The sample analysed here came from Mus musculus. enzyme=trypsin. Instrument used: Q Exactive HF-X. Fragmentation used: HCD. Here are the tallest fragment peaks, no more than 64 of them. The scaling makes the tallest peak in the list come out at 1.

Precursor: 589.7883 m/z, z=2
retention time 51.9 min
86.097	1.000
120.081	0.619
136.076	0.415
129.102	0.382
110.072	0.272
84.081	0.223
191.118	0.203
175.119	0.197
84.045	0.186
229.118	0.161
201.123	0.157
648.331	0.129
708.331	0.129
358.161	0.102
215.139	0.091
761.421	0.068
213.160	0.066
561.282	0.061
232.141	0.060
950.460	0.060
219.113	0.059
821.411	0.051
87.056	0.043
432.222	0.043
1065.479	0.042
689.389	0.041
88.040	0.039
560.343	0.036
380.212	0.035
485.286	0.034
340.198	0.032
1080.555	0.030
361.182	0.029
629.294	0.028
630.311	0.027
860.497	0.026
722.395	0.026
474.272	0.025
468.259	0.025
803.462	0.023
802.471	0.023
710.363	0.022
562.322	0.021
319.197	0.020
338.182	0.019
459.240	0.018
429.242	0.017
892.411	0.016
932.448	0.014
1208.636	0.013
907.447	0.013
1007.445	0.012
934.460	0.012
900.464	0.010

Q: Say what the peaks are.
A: 175.119 y1, 432.222 y3, 708.331 y5, 821.411 y6, 950.460 y7, 1065.479 y8, 229.118 b2, 358.161 b3, 932.448 y7-H2O, 201.123 a2, 84.045 imm. E-H2O, 86.097 imm. L/I, 88.040 imm. D, 120.081 imm. F

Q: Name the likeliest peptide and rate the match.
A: LDELFEQER (99%)

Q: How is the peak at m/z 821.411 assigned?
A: Identity of m/z 821.411: y6 - the last 6 residues (LFEQER), charge 1+.